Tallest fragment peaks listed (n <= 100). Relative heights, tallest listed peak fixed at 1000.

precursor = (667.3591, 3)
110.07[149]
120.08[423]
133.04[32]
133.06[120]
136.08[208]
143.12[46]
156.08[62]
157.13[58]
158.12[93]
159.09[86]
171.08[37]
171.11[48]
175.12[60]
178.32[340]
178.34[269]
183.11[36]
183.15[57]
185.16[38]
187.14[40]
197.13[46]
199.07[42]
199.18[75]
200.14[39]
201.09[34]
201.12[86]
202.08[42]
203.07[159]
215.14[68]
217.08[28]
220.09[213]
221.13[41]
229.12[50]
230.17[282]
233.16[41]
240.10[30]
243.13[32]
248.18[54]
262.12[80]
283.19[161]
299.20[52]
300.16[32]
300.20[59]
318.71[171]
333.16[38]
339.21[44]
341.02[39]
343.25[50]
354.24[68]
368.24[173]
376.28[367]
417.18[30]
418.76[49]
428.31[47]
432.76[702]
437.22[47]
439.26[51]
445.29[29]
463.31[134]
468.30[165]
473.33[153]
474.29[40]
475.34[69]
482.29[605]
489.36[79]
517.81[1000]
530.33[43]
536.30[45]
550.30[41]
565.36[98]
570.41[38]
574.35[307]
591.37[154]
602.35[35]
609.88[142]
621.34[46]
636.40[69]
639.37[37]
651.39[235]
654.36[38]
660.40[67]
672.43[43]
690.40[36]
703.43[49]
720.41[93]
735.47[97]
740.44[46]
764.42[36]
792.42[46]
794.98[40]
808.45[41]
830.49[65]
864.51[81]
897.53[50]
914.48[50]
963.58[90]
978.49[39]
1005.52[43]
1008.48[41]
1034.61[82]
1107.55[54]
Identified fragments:
y_1 +N: 133.06
y_2 +S: 220.09
b_2 +(tmt)-VV: 428.31
b_3 +H: 565.36
b_3^2: 283.19
b_4 +A: 636.40
b_4^2: 318.71
b_5 +V: 735.47
b_5^2: 368.24
b_6 +E: 864.51
b_6^2: 432.76
b_7 +V: 963.58
b_7^2: 482.29
b_8 +A: 1034.61
b_8^2: 517.81
b_9^2 +L: 574.35
b_10^2 +A: 609.88
b_11^2 +T: 660.40
y_2-H2O: 202.08
y_2-NH3: 203.07
b_11-H2O^2: 651.39
AV-CO internal: 143.12
AV internal: 171.11
ES-H2O internal: 199.07
VE-CO internal: 201.12
ES internal: 217.08
VE internal: 229.12
FN internal: 262.12
FNA internal: 333.16
HAVE internal: 437.22
H immonium: 110.07
F immonium: 120.08
intact tag: 230.17
Peptide call: (tmt)-VVHAVEVALATFNAESN
Estimated probability: 0.99
Not ruled out: none
Modifications: a TMT 6/10/11-plex tag on the N-terminus | Formula: C86[13C]4H143N22[15N]O28 | Protein match: Alpha-2-HS-glycoprotein (AHSG, P12763) | Protein positions: 160-176 | Organism: Bos taurus | Precursor neutral mass: 1999.055 Da | Peptide ends: one end was not made by the enzyme

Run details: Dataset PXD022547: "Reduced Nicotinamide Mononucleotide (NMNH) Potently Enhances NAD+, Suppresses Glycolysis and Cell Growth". The sample is from Homo sapiens. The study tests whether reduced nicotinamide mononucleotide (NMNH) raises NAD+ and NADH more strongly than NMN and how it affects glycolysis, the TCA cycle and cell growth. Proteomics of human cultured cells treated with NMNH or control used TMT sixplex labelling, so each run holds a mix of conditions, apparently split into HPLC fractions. Sample conditions: material: cultured cells. Protease for the digest: trypsin. Fragment spectra were generated by HCD and measured on Orbitrap Fusion Lumos.